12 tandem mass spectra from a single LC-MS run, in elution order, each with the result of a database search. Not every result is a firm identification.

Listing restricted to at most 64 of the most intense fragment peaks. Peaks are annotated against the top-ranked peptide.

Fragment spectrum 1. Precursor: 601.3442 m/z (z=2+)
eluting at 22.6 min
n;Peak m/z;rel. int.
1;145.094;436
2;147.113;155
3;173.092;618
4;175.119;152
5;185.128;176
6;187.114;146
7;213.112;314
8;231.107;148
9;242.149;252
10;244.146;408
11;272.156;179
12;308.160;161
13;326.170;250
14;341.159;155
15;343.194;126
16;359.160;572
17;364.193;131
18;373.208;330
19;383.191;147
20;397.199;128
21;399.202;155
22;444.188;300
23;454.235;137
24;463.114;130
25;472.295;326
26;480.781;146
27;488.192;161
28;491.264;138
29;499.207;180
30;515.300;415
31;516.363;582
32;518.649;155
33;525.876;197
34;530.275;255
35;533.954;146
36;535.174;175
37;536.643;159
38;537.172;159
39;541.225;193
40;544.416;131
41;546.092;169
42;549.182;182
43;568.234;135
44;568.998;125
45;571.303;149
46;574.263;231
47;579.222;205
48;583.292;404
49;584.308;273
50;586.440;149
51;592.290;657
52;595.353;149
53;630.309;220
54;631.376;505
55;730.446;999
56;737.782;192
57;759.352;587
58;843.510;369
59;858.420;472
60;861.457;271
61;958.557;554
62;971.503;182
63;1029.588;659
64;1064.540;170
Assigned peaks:
  147.11 y1 +K
  631.38 y6
  730.45 y7 +V
  958.56 y9 +DI
  1029.59 y10 +A
  515.30 y10++
  173.09 b2 +TA
  359.16 b4 +AD
  571.30 b6 +IV
  454.24 b5-H2O
  145.09 a2
  242.15 internal GAL
What it could be:
1) TAADIVN(+0.98)GALKK	65%
2) other	35%

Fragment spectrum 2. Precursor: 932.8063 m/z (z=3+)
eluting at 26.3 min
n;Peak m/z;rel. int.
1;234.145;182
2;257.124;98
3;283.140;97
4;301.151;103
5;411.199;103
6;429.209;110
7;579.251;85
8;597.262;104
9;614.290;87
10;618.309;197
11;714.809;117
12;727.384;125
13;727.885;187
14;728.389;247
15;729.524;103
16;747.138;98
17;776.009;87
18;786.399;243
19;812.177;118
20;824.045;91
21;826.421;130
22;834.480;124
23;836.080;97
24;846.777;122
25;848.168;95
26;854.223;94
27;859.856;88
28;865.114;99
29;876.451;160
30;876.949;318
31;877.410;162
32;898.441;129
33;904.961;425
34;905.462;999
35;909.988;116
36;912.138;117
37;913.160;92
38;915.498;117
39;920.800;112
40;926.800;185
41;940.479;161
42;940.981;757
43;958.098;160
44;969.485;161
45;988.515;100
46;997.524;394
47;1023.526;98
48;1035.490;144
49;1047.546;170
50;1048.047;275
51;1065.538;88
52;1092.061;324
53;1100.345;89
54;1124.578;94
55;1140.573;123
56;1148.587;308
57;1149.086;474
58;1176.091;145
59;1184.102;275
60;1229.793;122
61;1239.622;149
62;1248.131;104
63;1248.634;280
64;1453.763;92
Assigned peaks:
  234.15 y2 +SK
  618.31 y6
  786.40 y8 +PA
  1453.76 y14
  727.38 y14++
  876.45 y18++
  904.96 y19++ +G
  940.48 y20++ +A
  1047.55 y22++ +TL
  301.15 b4
  429.21 b5 +Q
  614.29 b7 +AN
  1140.57 b13
  988.52 y21-NH3++
  283.14 b4-H2O
  411.20 b5-H2O
  597.26 b7-NH3
  727.89 y14++ isotope
  728.39 y14++ 2nd isotope
  876.95 y18++ isotope
  905.46 y19++ isotope
  940.98 y20++ isotope
  1048.05 y22++ isotope
What it could be:
1) AAGTQANSTLAGPGGSPQSQVKPAPTADSK isolated at M+2	85%
2) other	15%
Formula: C116H192N36O44
Bond coverage: 12 of 29

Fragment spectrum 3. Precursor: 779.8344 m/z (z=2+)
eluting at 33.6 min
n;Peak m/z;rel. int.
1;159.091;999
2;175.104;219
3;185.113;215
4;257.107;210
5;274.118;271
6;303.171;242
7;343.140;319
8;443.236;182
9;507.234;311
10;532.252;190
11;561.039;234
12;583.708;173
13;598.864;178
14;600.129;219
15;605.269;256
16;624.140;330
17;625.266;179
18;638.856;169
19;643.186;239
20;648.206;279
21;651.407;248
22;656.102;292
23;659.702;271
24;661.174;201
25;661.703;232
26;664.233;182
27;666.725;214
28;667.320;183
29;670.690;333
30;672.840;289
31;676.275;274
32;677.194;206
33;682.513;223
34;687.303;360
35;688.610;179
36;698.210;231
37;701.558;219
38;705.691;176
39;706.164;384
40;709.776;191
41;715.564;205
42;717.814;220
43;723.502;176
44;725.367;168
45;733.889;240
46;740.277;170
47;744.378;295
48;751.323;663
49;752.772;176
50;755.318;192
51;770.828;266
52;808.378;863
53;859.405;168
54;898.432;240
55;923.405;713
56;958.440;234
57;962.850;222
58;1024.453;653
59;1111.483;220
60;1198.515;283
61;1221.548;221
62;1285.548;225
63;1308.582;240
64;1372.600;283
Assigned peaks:
  507.23 y4
  808.38 y7 +GPF
  923.41 y8 +N(+0.98)
  1024.45 y9 +T
  1111.48 y10 +S
  1198.52 y11 +S
  1285.55 y12 +S
  274.12 b2 +WS
  443.24 y4-CH4SO
  744.38 y7-CH4SO
  859.41 y8-CH4SO
  1221.55 y12-CH4SO
  1308.58 y13-CH4SO
  343.14 b3-H2O
  770.83 p-H2O++
  159.09 W immonium
What it could be:
1) WSSSSTN(+0.98)GPFGM(+15.99)QR	99%
Formula: C65H95N19O24S
Bond coverage: 7 of 13

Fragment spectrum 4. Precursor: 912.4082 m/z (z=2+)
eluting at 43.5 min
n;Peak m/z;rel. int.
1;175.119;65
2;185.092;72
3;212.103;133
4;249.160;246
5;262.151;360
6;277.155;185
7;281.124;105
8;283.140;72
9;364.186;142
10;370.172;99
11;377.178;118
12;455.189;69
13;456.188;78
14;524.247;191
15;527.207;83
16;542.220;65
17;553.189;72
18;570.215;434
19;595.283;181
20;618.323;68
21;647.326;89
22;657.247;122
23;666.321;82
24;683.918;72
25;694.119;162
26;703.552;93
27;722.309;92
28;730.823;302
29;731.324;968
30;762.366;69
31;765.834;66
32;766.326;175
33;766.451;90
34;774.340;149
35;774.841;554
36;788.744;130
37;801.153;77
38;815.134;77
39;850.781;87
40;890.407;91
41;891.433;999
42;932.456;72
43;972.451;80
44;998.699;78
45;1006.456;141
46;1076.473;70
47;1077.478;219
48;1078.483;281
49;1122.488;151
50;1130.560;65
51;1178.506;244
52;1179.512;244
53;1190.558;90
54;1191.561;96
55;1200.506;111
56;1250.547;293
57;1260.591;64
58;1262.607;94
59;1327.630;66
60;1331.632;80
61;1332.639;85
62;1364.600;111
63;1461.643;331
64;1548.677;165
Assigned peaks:
  175.12 y1 +R
  262.15 y2 +S
  647.33 y5 +WQA
  890.41 y7 +QD
  1076.47 y9 +GE
  595.28 y10++ +L
  1260.59 y11 +A
  1331.63 y12 +A
  666.32 y12++
  1077.48 y9 isotope
  1078.48 y9 2nd isotope
  1332.64 y12 isotope
What it could be:
1) SSMGEAALGEQDWQASR isolated at M+1	90%
Formula: C74H115N23O29S
Bond coverage: 8 of 16
Likely also present: YLSPNAGDDPQAAFDSR, charge 2, m/z 912.41; its peaks: b2 277.16, b3 364.19, y3 377.18, y4 524.25, y8 891.43, y9 1006.46, y11 1178.51

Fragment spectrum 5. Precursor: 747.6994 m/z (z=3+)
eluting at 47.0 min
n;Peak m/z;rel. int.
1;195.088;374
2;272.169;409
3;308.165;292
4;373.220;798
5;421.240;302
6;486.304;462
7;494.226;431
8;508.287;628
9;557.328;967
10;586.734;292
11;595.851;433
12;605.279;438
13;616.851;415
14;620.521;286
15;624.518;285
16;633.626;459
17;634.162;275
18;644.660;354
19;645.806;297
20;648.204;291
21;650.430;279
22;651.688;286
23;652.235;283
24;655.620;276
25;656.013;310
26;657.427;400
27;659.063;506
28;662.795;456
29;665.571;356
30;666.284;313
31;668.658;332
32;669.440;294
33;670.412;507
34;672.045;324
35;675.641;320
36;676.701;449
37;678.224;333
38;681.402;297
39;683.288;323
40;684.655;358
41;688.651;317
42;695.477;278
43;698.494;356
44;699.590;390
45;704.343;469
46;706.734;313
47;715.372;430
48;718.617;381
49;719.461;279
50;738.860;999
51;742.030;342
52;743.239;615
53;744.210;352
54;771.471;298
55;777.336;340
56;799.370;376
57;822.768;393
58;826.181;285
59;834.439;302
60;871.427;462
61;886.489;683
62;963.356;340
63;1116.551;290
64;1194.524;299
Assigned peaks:
  272.17 y2 +PR
  373.22 y3 +T
  486.30 y4 +I
  670.41 y6 +LA
  771.47 y7 +T
  886.49 y8 +D
  704.34 y13++
  195.09 b2 +GH
  508.29 b5 +LLS
  777.34 b16-H2O++
  742.03 p-NH3+++
What it could be:
1) GHLLSPN(+0.98)GGGSM(+15.99)TEDTLAITPR	90%
Formula: C93H153N27O35S
Bond coverage: 9 of 21

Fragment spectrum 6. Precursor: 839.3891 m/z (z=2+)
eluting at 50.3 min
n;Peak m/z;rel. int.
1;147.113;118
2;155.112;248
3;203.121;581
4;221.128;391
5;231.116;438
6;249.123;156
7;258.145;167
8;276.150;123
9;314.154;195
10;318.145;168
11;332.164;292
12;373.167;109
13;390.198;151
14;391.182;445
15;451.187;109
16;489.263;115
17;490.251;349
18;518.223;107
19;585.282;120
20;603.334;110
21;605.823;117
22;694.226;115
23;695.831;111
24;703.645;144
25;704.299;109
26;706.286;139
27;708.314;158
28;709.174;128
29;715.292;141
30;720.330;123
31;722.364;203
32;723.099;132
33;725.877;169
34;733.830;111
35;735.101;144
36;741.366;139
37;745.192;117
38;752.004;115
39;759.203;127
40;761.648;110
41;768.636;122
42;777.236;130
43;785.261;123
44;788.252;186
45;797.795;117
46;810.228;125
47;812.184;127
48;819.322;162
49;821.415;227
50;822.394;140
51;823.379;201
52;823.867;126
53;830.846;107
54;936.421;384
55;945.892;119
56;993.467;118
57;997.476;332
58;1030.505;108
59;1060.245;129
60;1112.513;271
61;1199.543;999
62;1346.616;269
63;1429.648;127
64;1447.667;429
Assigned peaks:
  147.11 y1 +K
  391.18 y3 +N(+0.98)E
  490.25 y4 +V
  603.33 y5 +I
  997.48 y9
  1112.51 y10 +D
  1199.54 y11 +S
  1346.62 y12 +F
  1447.67 y13 +T
  231.12 b2 +VM
  332.16 b3 +T
  258.15 y2-H2O
  1429.65 y13-H2O
  314.15 b3-H2O
  203.12 a2
  221.13 internal TF-CO
  249.12 internal TF
What it could be:
1) VMTFSDSSGYIVN(+0.98)EK	95%
Formula: C73H112N16O27S
Bond coverage: 9 of 14

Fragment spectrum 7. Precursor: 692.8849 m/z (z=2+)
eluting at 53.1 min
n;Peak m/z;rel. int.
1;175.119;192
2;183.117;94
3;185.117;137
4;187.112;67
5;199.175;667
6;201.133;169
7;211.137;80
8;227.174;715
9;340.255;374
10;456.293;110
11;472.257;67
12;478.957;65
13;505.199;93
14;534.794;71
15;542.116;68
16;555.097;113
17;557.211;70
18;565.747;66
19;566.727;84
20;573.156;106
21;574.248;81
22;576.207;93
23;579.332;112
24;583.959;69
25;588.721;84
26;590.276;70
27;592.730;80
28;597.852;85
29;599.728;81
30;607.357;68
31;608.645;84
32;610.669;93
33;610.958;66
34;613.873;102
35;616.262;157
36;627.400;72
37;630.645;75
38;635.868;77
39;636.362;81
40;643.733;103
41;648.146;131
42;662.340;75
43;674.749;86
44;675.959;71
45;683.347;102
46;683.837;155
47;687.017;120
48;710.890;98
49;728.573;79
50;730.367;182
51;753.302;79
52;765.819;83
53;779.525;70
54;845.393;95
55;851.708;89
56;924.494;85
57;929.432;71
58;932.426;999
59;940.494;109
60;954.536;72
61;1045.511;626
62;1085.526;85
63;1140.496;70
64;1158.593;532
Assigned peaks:
  175.12 y1 +R
  456.29 y4 +PAL
  730.37 y6 +NC(+57.02)
  845.39 y7 +N(+0.98)
  932.43 y8 +S
  1045.51 y9 +I
  1158.59 y10 +I
  227.17 b2 +LI
What it could be:
1) LIIISN(+0.98)NC(+57.02)PALR	98%
Formula: C60H105N17O18S
Bond coverage: 7 of 11

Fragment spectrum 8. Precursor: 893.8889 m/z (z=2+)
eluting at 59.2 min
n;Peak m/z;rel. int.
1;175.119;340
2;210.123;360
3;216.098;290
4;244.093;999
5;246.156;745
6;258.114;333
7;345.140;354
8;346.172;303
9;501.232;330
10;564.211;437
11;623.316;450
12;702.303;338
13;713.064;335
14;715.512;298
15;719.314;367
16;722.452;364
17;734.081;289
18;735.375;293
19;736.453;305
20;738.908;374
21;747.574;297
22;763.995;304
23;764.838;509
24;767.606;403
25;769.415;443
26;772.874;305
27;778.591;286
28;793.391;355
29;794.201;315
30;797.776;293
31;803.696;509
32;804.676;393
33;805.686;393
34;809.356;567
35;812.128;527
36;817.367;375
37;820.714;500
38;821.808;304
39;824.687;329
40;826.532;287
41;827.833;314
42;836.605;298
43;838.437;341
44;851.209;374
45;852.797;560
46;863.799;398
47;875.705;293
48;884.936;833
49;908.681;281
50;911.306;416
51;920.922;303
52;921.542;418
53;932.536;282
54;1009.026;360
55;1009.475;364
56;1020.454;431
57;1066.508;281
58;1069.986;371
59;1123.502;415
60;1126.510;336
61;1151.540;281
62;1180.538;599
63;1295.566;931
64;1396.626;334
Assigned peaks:
  175.12 y1 +R
  246.16 y2 +A
  623.32 y5 +YVD
  1009.48 y8 +AEW
  1180.54 y11 +GGG
  1295.57 y12 +N(+0.98)
  1396.63 y13 +T
  244.09 b3 +DGA
  216.10 a3
What it could be:
1) DGAFTN(+0.98)GGGAEWYVDAR	90%
Formula: C78H107N21O28
Bond coverage: 8 of 16

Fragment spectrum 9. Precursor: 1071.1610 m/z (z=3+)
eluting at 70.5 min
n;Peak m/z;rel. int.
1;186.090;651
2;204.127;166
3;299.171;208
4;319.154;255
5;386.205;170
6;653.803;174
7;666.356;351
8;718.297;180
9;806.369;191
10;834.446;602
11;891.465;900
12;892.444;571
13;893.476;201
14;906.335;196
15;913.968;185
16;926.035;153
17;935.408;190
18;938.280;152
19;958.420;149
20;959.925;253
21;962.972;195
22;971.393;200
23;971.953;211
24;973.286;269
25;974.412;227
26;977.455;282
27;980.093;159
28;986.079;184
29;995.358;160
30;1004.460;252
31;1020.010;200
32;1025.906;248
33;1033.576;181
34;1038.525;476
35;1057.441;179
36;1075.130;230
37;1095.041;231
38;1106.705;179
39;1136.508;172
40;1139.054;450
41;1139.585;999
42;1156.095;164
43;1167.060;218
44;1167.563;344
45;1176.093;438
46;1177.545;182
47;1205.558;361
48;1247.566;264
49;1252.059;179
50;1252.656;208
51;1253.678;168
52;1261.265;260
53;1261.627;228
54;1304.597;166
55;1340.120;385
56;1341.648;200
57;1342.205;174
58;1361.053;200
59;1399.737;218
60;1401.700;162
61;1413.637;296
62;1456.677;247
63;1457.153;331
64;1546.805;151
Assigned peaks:
  666.36 y6
  834.45 y8 +PA
  891.47 y9 +G
  1038.53 y10 +F
  1139.59 y11 +T
  1252.66 y12 +I
  1399.74 y13 +F
  1546.81 y14 +F
  1167.06 y22++
  186.09 b2 +GQ
  299.17 b3 +L
  386.21 b4 +S
  1167.56 y22++ isotope
What it could be:
1) GQLSM(+15.99)ANC(+57.02)GPNTN(+0.98)SSQFFITFGPAPHLDGK isolated at M+1	40%
2) GQLSM(+15.99)ANC(+57.02)GPN(+0.98)TNSSQFFITFGPAPHLDGK isolated at M+1	35%
3) GQLSM(+15.99)ANC(+57.02)GPNTNSSQ(+0.98)FFITFGPAPHLDGK isolated at M+1	10%
4) other	15%

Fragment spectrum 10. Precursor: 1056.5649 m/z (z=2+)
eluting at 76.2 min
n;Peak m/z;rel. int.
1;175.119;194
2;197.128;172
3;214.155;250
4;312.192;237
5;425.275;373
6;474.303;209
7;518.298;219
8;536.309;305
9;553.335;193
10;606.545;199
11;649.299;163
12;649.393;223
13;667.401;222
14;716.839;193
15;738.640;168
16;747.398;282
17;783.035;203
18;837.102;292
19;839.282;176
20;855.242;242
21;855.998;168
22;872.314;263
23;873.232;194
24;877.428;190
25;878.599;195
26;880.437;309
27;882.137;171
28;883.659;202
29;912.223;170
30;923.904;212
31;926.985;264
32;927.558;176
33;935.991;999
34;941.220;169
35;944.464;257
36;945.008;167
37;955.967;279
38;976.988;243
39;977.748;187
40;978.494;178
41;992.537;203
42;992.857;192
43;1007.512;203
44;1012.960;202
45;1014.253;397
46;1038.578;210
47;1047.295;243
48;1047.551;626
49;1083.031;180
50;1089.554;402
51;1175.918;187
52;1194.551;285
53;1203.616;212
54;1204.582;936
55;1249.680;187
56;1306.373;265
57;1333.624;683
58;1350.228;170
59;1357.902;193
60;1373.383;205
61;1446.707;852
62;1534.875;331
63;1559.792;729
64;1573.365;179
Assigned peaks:
  175.12 y1 +R
  474.30 y4 +IVS
  747.40 y7 +SAD
  1089.55 y11
  1204.58 y12 +N(+0.98)
  1333.62 y13 +E
  1446.71 y14 +L
  1559.79 y15 +I
  935.99 y18++ +PTI
  992.54 y19++ +I
  553.34 b5
  926.99 y18-H2O++
  536.31 b5-NH3
  649.39 b6-NH3
  214.16 a2
  1047.55 p-H2O++
  312.19 internal IPT
  425.28 internal IPTI
  667.40 internal PTIILE
What it could be:
1) QIPTIILEN(+0.98)GGLDSADIVSR	99%
Formula: C91H154N24O33
Bond coverage: 10 of 19

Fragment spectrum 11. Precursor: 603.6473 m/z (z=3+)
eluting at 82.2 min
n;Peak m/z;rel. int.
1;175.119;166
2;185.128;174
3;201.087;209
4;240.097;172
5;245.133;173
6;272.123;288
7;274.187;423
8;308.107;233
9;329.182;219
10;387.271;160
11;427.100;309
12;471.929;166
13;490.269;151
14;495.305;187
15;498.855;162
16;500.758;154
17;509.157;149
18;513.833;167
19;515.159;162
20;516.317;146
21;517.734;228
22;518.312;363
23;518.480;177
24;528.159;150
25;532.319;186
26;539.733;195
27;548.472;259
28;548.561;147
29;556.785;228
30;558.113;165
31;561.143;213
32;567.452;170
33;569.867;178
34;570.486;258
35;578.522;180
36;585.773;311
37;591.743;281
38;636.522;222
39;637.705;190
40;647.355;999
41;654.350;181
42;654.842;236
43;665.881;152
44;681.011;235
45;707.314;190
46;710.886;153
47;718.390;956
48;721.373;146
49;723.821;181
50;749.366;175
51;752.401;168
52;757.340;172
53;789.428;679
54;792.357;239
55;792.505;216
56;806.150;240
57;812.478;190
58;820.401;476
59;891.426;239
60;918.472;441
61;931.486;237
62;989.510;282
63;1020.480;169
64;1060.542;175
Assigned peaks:
  175.12 y1 +R
  274.19 y2 +V
  387.27 y3 +I
  518.31 y4 +M
  647.36 y5 +E
  718.39 y6 +A
  789.43 y7 +A
  918.47 y8 +E
  989.51 y9 +A
  1060.54 y10 +A
  329.18 b3 +LSQ
  749.37 b6 +IC(+57.02)F
  820.40 b7 +A
  1020.48 b9 +AE
  721.37 a6
  272.12 internal AAE
What it could be:
1) LSQIC(+57.02)FAAEAAEMIVR	90%
Formula: C78H129N21O24S2
Bond coverage: 11 of 15

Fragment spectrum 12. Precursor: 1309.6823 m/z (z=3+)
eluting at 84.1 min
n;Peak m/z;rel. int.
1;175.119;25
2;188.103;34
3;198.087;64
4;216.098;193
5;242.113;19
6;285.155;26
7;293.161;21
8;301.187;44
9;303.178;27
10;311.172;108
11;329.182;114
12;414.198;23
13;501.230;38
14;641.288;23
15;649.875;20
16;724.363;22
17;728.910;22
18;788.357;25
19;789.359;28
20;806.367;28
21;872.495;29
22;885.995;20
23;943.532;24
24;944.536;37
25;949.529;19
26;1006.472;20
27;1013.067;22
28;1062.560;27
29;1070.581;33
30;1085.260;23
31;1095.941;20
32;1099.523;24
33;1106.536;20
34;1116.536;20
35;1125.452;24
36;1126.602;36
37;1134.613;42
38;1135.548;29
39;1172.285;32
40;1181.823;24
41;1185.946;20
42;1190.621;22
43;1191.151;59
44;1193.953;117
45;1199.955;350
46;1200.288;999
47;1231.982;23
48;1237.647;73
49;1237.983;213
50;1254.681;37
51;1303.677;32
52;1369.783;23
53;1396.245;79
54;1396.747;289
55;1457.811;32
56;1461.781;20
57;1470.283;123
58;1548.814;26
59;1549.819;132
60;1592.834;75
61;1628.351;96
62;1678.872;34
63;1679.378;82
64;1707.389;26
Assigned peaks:
  175.12 y1 +R
  303.18 y2 +Q
  872.50 y7
  943.53 y8 +A
  649.88 y11++ +ELL
  1369.78 y12 +A
  728.91 y13++ +S
  1013.07 y18++
  1070.58 y19++ +N(+0.98)
  1134.61 y20++ +Q
  1191.15 y21++ +I
  1396.75 y24++ +PWQ
  1470.28 y25++ +F
  1592.83 y28++ +SGT
  1628.35 y29++ +A
  1678.87 y30++ +T
  1707.39 y31++ +G
  1199.96 y33+++ +PS
  1237.65 y34+++ +L
  216.10 b2 +NT
  329.18 b3 +L
  1461.78 y25-NH3++
  198.09 b2-H2O
  311.17 b3-H2O
  724.36 b8-H2O
  1116.54 b12-H2O
  188.10 a2
  301.19 a3
  1303.68 p-NH3+++
  242.11 internal PSG
  414.20 internal PSGTA
  501.23 internal PSGTAS
  944.54 y8 isotope
  1200.29 y33+++ isotope
  1237.98 y34+++ isotope
  1679.38 y30++ isotope
What it could be:
1) NTLPSGTASGTFPWQIQN(+0.98)QQQLASAELLAALKQEQR isolated at M+1	55%
2) NTLPSGTASGTFPWQIQNQQQ(+0.98)LASAELLAALKQEQR isolated at M+1	10%
3) NTLPSGTASGTFPWQIQNQQ(+0.98)QLASAELLAALKQEQR isolated at M+1	10%
4) other	25%

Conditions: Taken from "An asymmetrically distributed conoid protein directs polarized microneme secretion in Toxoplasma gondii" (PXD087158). This one is from Toxoplasma gondii ME49. Recorded for this sample: extract: streptavidin enrichment of biotinylated proteins, in-gel tryptic digest. The proteins were cleaved with trypsin.